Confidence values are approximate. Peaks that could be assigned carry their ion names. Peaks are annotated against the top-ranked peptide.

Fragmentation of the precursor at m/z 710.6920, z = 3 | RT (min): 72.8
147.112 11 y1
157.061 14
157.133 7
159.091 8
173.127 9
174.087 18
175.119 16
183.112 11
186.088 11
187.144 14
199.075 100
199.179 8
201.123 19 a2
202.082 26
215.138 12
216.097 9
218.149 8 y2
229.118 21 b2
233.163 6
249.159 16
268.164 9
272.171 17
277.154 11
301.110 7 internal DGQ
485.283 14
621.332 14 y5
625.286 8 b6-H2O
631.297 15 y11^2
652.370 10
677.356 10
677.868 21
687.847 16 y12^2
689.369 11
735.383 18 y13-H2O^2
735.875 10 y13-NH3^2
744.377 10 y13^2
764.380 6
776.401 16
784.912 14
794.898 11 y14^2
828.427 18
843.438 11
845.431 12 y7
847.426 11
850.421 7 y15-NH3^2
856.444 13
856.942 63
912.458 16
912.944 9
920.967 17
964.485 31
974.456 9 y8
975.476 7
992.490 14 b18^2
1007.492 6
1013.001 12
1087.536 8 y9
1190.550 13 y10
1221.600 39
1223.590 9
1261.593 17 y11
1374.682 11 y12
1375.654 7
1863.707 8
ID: IDGQQTIIACIESHQFQAK
Chance of being right: 99%
Could also be: none close
Chemical formula: C92H148N26O30S; Calculated monoisotopic mass: 2129.0575 Da; Precursor mass error: -1.6 ppm; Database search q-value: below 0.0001; Protein: F-actin-capping protein subunit alpha-2 (CAPZA2, P47755); Neutral mass: 2129.054 Da; Stretches of unproven order: I1-D2, G3-Q5, S13-H14, Q15-Q17

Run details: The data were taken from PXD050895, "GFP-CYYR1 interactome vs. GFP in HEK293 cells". Source organism: Homo sapiens. Digest: trypsin. Instrument used: Q Exactive HF-X. Fragmentation used: HCD.